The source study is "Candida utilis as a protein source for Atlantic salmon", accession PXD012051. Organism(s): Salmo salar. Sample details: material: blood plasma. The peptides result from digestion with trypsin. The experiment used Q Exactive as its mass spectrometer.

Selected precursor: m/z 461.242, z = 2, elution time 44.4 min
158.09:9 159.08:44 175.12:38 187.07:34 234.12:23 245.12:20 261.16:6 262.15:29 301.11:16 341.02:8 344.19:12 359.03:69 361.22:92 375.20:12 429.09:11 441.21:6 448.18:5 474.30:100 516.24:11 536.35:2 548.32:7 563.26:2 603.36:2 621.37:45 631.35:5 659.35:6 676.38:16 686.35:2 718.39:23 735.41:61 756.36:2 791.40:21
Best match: GENFIVSR
Match probability: 0.99
Mods: none
Explained intensity: 74%
Bond coverage: 6 of 7
Protein match: A disintegrin and metalloproteinase with thrombospondin motifs 13 (adamts13, A0A1S3NJZ7)
Residues: 618-625
Protein's organism: Salmo salar
Marked peaks: 158.09 = y1-NH3; 159.08 = a2; 175.12 = y1; 187.07 = b2; 245.12 = y2-NH3; 261.16 = FI internal; 262.15 = y2; 301.11 = b3; 344.19 = y3-NH3; 361.22 = y3; 375.20 = NFI internal; 448.18 = b4; 474.30 = y4; 603.36 = y5-H2O; 621.37 = y5; 718.39 = y6-NH3; 735.41 = y6